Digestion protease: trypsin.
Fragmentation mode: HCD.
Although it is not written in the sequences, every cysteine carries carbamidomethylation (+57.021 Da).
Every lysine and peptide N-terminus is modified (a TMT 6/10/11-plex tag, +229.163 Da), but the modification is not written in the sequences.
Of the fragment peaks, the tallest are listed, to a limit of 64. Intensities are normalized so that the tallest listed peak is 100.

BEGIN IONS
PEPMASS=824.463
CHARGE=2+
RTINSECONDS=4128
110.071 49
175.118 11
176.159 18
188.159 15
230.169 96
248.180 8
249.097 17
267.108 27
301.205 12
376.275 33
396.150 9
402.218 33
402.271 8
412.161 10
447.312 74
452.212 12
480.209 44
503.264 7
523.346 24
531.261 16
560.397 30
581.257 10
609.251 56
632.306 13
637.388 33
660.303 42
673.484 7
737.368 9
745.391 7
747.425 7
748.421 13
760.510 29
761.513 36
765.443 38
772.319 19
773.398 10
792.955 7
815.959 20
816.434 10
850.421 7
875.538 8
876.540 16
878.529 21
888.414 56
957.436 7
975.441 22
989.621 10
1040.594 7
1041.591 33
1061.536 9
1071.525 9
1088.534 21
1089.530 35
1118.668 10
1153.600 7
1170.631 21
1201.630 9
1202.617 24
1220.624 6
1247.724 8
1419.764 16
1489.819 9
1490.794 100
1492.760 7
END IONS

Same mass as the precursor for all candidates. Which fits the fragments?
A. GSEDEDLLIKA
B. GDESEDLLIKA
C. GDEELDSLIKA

Select C (GDEELDSLIKA).

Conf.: confident, 99%
Labelled peaks: 447.312 = y2 +KA; 560.397 = y3 +I; 673.484 = y4 +L; 760.510 = y5 +S; 875.538 = y6 +D; 402.218 = b2 +GD; 531.261 = b3 +E; 660.303 = b4 +E; 888.414 = b6 +LD; 975.441 = b7 +S; 1088.534 = b8 +L; 957.436 = b7-H2O; 503.264 = a3; 632.306 = a4; 230.169 = intact tag